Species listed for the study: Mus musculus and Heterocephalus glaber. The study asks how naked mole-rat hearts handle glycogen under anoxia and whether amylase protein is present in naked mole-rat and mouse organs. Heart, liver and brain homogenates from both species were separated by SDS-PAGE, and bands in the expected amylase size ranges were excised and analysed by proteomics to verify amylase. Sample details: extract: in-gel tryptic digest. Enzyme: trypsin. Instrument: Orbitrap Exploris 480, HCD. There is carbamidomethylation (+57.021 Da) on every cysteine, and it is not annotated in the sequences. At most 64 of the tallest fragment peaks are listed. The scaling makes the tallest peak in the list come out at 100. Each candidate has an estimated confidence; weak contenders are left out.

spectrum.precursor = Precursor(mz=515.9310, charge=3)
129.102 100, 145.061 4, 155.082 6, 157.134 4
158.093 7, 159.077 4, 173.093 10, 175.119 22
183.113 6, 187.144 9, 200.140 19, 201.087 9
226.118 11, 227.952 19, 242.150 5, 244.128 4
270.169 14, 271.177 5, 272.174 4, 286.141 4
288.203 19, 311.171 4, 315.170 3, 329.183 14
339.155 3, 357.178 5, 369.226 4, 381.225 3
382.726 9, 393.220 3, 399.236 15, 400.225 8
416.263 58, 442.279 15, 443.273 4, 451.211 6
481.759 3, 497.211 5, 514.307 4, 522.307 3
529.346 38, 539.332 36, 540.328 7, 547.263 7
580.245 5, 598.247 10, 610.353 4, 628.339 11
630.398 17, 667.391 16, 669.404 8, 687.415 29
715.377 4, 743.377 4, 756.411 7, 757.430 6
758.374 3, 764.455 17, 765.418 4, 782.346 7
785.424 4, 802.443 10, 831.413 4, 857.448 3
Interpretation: GSHSQTPSPGAPPLGR, probability 99%
Modified residues: none; Calculated monoisotopic mass: 1544.7696 Da; Error: +1.0 ppm; Explained intensity: 22%; Stretches of unproven order: G1-S2, H3-Q5, T6-S8, G10-A11, P13-G15
Interpreted peaks: b2 (145.061) | y1-NH3 (158.093) | y1 (175.119) | int(PGA) (226.118) | y5 2+ (270.169) | int(TPS) (286.141) | b7-H2O 2+ (339.155) | y8 2+ (382.726) | y4 (442.279) | b5 (497.211) | y5-NH3 (522.307) | y5 (539.332) | b6-H2O (580.245) | y7 (667.391) | b8 (782.346)